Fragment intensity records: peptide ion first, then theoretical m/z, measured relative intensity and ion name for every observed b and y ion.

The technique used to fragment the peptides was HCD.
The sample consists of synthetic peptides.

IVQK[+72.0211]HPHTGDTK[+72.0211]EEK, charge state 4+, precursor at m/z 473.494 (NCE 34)
BEGIN PEAKS
147.113, 855 y1
213.160, 576 b2
236.125, 157 y5^3
259.154, 135 b6^3
271.171, 82 b4^2
276.155, 824 y2
303.161, 88 y4^2
341.218, 197 b3
353.685, 116 y5^2
405.195, 684 y10^3
405.198, 684 y3
541.334, 158 b4
558.762, 322 y9^2
593.295, 523 y14^3
593.304, 523 b10^2
605.314, 773 y4
607.288, 516 y10^2
643.828, 189 b11^2
675.818, 284 y11^2
678.393, 172 b5
706.362, 699 y5
775.876, 727 y12^2
821.389, 215 y6
839.905, 140 y13^2
878.410, 642 y7
979.458, 729 y8
1116.517, 401 y9
1213.570, 999 y10
END PEAKS

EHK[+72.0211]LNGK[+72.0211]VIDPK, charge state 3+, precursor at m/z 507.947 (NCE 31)
BEGIN PEAKS
147.113, 99 y1
180.100, 1 y3^2
236.642, 4 y4^2
244.166, 999 y2
267.109, 47 b2
286.176, 1 y5^2
359.193, 72 y3
414.745, 7 y7^2
467.225, 160 b3
472.277, 142 y4
476.248, 34 b7^2
525.783, 6 b8^2
528.308, 17 y9^2
571.345, 211 y5
580.309, 43 b4
582.325, 6 b9^2
639.838, 2 b10^2
694.352, 21 b5
696.896, 3 y11^2
751.373, 138 b6
771.461, 13 y6
828.483, 18 y7
942.525, 9 y8
951.489, 41 b7
1050.558, 28 b8
1055.609, 1 y9
END PEAKS

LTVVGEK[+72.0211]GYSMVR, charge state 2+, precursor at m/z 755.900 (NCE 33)
BEGIN PEAKS
175.119, 130 y1
215.139, 288 b2
274.187, 35 y2
314.207, 117 b3
405.228, 31 y3
413.276, 12 b4
456.734, 28 y7^2
492.260, 107 y4
549.766, 11 y9^2
599.300, 35 y10^2
655.323, 75 y5
712.345, 354 y6
912.461, 252 y7
1041.503, 111 y8
1098.525, 999 y9
1197.593, 444 y10
1296.662, 116 y11
1397.709, 28 y12
END PEAKS